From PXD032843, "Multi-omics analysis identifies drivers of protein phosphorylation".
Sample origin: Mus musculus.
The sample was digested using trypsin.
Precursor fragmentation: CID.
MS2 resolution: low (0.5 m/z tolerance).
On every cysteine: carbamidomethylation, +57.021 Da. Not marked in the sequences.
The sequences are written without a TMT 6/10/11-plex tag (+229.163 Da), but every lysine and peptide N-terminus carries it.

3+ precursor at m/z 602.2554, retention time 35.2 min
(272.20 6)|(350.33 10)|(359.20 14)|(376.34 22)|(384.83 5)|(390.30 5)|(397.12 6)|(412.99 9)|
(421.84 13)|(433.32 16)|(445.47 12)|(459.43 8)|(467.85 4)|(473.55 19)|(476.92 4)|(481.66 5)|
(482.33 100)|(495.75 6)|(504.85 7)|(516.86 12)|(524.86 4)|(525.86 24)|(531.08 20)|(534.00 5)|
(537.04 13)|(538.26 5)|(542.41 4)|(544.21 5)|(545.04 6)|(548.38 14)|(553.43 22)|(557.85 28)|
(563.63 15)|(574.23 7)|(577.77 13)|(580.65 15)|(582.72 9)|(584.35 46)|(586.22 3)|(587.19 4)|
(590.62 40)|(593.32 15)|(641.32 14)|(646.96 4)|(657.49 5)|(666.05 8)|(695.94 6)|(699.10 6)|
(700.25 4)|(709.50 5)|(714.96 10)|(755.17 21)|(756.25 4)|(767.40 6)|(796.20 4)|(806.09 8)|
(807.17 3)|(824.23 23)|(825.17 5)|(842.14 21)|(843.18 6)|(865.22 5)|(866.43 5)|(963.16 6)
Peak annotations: 272.20 y2, 359.20 y3, 350.33 y6²⁺, 482.33 y8²⁺, 525.86 y9²⁺, 582.72 y10²⁺, 397.12 b1, 641.32 b3, 755.17 b4, 842.14 b5, 584.35 y5-H2O, 384.83 y7-H3PO4²⁺, 516.86 y9-H2O²⁺, 824.23 b5-H2O, 504.85 b7-H3PO4²⁺, 553.43 b8-H3PO4²⁺, 593.32 b8-H2O²⁺, 714.96 b10-H2O²⁺, 433.32 y8-H3PO4²⁺ or y7²⁺, 756.25 b4 iso1, 843.18 b5 iso1
Sequence: S(ph)PFNSPS(ph)PQDSPR
Certainty: very likely, 95%
Alternatives: none close
Elemental formula: C68[13C]4H112N19[15N]O30P2
Backbone bonds with an ion: 7 of 12
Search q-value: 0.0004
Order not fixed by the main ion series: P2-F3, P6-S7, P8-D10, P12-R13